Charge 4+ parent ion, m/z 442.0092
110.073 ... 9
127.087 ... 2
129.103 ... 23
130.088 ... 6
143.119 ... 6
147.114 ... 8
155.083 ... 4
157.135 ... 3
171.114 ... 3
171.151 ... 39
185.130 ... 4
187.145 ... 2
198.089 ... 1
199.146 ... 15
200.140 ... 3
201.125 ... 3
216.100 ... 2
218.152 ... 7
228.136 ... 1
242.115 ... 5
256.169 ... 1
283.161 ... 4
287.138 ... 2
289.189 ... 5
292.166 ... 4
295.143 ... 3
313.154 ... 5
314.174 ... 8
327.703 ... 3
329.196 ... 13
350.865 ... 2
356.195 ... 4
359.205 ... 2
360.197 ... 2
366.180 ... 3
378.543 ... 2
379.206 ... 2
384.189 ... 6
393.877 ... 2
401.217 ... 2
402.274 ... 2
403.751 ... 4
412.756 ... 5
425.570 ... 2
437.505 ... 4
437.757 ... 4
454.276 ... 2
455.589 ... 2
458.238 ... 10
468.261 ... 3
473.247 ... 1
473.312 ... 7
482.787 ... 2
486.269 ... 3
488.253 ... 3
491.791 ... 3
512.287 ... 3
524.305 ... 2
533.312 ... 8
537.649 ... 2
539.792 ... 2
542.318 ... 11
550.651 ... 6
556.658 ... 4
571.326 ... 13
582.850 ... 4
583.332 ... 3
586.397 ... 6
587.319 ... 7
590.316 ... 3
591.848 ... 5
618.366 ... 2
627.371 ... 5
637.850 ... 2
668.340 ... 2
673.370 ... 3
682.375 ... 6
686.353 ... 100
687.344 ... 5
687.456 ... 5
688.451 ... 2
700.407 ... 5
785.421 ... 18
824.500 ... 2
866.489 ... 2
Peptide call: NGALRAVTGTHTLALAAK, high
Modified residues: none | Chemical formula: C76H133N25O23 | Monoisotopic mass: 1764.0006 Da | Precursor error: +4.0 ppm | Bond coverage: 13 of 17 | Neutral mass: 1764.008 Da
Annotation:
mz,ion
147.11,y1
218.15,y2
289.19,y3
402.27,y4
473.31,y5
586.40,y6
687.46,y7
824.50,y8
412.76,y8++
491.79,y10++
542.32,y11++
591.85,y12++
627.37,y13++
356.20,b4
512.29,b5
583.33,b6
292.17,b6++
539.79,b11++
360.20,b11+++
590.32,b12++
393.88,b12+++
682.38,b14++
129.10,y1-H2O
130.09,y1-NH3
200.14,y2-H2O
201.13,y2-NH3
403.75,y8-H2O++
454.28,y9-H2O++
482.79,y10-H2O++
533.31,y11-H2O++
582.85,y12-H2O++
618.37,y13-H2O++
283.16,b6-H2O++
637.85,b13-H2O++
673.37,b14-H2O++
437.51,p-H2O++++
437.76,p-NH3++++
256.17,ALA internal
110.07,imm(H)

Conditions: Sample: Homo sapiens. The fragments were produced by HCD.